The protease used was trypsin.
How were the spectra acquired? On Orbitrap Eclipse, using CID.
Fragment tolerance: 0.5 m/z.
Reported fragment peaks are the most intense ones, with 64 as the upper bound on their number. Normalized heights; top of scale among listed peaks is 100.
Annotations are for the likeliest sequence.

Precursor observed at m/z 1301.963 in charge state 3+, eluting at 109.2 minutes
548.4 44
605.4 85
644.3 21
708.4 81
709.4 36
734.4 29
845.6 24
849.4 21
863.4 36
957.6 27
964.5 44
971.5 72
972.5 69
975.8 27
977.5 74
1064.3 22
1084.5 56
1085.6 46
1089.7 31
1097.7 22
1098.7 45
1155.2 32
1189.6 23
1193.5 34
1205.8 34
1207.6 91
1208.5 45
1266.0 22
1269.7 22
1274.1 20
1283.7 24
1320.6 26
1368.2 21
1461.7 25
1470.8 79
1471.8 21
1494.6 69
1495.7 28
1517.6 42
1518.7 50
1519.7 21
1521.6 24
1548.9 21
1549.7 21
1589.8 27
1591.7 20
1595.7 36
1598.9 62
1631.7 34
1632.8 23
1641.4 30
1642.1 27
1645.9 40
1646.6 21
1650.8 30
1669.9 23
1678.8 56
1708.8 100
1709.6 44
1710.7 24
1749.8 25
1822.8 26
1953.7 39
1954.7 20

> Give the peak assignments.
  548.4 y2 +PK[+304.2071]
  605.4 y3 +G
  734.4 y4 +E
  863.4 y5 +E
  964.5 y6 +T
  1207.6 y8 +NE
  1320.6 y9 +I
  1548.9 y11 +DI
  975.8 y14 2+ +EIC[+57.0215]
  1155.2 y17 2+ +LNM
  1205.8 y18 2+ +T
  849.4 b6
  1193.5 b9 +QSE
  1494.6 b11 +DW
  1595.7 b12 +T
  1822.8 b14 +LN
  1953.7 b15 +M
  1470.8 b23 2+
  1521.6 b24 2+ +T
  1678.8 b27 2+ +EEG
  1189.6 y8-H2O
  1283.7 b20-H2O 2+
  1461.7 b23-H2O 2+
  1641.4 b26-H2O 2+
  1669.9 b27-H2O 2+
  977.5 b15 2+ or b7
  1098.7 y16 2+ or b17 2+
  1708.8 y12 or b13
  1208.5 y8 iso1
  1495.7 b11 iso1
  1549.7 y11 iso1
  1954.7 b15 iso1

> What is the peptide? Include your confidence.
[+304.2071]-ATDGSLQSEDWTLNMEIC[+57.0215]DIINETEEGPK[+304.2071] (prob. 99%)

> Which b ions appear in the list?
b6, b9, b11, b12, b14, b15, b23, b24 and b27.

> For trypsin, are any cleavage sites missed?
No missed sites.

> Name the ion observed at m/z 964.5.
mz=964.5; ion=y6; description=the last 6 residues (TEEGPK), charge 1+

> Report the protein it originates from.
TOM1-like protein 2 (TOM1L2, Q6ZVM7), residues 20 to 48.